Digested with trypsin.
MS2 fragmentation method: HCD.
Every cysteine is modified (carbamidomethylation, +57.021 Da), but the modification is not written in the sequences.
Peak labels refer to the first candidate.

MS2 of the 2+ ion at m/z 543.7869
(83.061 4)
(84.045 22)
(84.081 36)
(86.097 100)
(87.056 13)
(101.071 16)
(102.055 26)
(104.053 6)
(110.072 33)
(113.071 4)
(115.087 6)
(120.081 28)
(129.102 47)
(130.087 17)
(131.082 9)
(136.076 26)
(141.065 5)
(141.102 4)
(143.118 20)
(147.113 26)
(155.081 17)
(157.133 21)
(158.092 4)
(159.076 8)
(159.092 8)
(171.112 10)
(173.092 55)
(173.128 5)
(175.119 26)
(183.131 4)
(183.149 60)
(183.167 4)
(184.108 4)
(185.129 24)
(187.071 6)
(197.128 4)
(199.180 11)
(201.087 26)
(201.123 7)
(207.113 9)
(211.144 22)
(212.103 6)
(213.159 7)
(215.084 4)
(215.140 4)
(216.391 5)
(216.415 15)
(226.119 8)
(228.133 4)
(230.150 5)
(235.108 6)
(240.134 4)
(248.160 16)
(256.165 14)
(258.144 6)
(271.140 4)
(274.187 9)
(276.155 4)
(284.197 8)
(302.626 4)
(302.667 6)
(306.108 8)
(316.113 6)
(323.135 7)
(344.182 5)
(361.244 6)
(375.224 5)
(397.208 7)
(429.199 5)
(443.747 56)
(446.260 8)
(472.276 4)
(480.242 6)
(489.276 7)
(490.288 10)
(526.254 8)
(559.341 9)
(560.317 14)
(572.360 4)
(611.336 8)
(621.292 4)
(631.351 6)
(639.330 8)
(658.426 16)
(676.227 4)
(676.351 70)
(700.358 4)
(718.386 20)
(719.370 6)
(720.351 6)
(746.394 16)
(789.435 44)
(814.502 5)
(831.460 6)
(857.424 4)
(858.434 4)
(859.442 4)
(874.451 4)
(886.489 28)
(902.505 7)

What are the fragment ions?
imm L/I at 86.097, y6 at 676.351, y8 2+ at 443.747, a2 at 173.092, y1-H2O at 129.102, y7 at 789.435, imm K-NH3 at 84.081, y8 at 886.489, imm E at 102.055, b2 at 201.087, y1 at 147.113, imm E-H2O at 84.045, y1-NH3 at 130.087, y2 at 248.160, y4 at 490.288, internal PLGEE at 526.254, internal PLGEEL at 639.330, internal EPLG at 397.208, y3 at 361.244, internal GEE at 316.113, internal LGEE at 429.199, y2-H2O at 230.150, internal ELT at 344.182, y4-H2O at 472.276

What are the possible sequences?
AEPLGEELTK
Posterior probability: 0.99
Could also be: none close
Likely co-fragmented peptide: LAALSSGNVVR, 2+, precursor 543.82. Ions: y1 at 175.119, b2 at 185.129, b3 at 256.165, y2 at 274.187, y6 at 631.351, y7 at 718.386, y9 at 902.505